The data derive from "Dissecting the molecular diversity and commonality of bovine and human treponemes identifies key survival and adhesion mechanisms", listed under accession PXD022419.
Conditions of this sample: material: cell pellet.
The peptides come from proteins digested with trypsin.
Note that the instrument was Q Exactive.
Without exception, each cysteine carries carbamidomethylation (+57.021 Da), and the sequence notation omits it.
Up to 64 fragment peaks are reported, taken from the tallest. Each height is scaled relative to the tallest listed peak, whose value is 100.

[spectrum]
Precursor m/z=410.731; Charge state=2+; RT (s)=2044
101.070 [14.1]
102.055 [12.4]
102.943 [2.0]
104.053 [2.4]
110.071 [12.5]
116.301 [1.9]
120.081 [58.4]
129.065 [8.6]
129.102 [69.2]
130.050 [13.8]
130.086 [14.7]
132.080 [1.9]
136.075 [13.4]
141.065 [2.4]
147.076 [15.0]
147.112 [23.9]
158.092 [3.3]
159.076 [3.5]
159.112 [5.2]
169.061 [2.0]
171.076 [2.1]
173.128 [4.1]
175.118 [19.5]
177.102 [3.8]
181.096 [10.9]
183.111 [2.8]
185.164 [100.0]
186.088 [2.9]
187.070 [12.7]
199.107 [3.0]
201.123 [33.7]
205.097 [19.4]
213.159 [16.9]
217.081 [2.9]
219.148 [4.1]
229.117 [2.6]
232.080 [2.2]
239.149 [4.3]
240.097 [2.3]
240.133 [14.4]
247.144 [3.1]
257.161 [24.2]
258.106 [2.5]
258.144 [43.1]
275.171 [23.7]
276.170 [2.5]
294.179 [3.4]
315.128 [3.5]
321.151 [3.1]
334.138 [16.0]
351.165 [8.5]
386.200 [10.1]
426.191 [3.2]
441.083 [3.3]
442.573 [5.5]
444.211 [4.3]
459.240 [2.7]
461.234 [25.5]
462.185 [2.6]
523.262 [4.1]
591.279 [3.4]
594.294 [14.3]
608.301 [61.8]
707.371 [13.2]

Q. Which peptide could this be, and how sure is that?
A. IVFGEQK
Match confidence: 0.99
Other possibilities: none

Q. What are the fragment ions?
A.
- a2, 185.164
- y1-H2O, 129.102
- y5, 608.301
- F immonium, 120.081
- y2-NH3, 258.144
- y4, 461.234
- y2-H2O, 257.161
- y1, 147.112
- y2, 275.171
- FG internal, 205.097
- b2, 213.159
- FGE internal, 334.138
- y1-NH3, 130.086
- Q immonium, 101.070
- y6, 707.371
- GE internal, 187.070
- E immonium, 102.055
- y3-H2O, 386.200
- y4-NH3, 444.211
- VF-CO internal, 219.148
- FG-CO internal, 177.102
- GE-CO internal, 159.076
- GEQ internal, 315.128
- y5-NH3, 591.279
- VF internal, 247.144
- EQ internal, 258.106
- EQ-H2O internal, 240.097
- GE-H2O internal, 169.061